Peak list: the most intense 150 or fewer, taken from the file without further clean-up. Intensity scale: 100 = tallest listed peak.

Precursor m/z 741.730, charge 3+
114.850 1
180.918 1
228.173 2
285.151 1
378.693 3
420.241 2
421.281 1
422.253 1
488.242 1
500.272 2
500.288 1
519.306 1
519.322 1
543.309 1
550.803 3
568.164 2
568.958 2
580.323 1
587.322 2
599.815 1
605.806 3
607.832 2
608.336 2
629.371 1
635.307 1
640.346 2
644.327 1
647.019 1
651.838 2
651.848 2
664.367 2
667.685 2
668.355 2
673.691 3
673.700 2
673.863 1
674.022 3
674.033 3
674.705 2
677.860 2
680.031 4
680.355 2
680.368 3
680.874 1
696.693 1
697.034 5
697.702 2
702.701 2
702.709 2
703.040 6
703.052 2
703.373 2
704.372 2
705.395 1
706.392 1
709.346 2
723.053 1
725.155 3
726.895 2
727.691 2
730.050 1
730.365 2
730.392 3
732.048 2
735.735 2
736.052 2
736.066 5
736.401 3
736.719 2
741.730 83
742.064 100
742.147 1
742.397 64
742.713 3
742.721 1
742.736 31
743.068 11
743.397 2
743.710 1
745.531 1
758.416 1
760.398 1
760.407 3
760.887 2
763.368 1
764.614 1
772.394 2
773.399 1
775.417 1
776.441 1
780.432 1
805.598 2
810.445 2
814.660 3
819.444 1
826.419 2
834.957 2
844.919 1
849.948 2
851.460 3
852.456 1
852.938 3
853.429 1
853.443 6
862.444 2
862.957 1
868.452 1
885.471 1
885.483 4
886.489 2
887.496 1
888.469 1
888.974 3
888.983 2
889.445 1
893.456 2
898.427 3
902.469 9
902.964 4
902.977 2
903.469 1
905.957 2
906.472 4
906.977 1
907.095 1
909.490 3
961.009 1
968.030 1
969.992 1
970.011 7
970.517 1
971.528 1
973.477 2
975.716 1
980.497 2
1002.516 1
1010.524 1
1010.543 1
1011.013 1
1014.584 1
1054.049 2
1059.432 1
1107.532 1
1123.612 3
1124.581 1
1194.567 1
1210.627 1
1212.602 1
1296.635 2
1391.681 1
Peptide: GQVKSSGQLKSGGSAFGQVKSSV [near certain, 99%]
Modified residues: none
Explained intensity: 65%
Backbone bonds with an ion: 15 of 22
Observed mass: 2222.168 Da
Order not shown by the fragments: G1-Q2, S14-A15, G17-Q18, K20-V23
Fragment ions:
  742.064 p(3+)+i
  741.730 p(3+)
  742.397 p(3+)+2i
  742.736 p(3+)+3i
  902.469 b19(2+)
  970.011 y20(2+)
  853.443 y18-H2O(2+)
  885.483 b9
  680.031 y21(3+)
  902.964 b19(2+)+i
  852.938 b18(2+)
  605.806 y13(2+)
  550.803 b11(2+)
  680.368 y21(3+)+i
  851.460 y8
  772.394 b8
  736.052 p-NH3(3+)
  607.832 b13(2+)
  420.241 y4
  886.489 b9+i
  735.735 p-H2O(3+)
  893.456 b19-H2O(2+)
  902.977 b19(2+)+i
  905.957 y19(2+)
  608.336 b13(2+)+i
  862.444 y18(2+)
  677.860 b15-H2O(2+)
  587.322 b6
  519.322 y5
  1210.627 y13
  1010.543 y21-H2O(2+)
  970.517 y20(2+)+i
  961.009 y20-H2O(2+)
  760.398 b16(2+)
  285.151 b3
  887.496 b9+2i
  500.288 b5
  644.327 b7
  773.399 b8+i
  629.371 y6-H2O
  868.452 b9-NH3
  903.469 b19(2+)+2i

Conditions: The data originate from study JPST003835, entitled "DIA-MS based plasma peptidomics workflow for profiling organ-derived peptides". The sample comes from Mus musculus. Sample conditions: material: muscle; extract: endogenous peptide extract. Keep in mind that nobody digested this sample with a protease before measuring it. Acquired on timsTOF HT.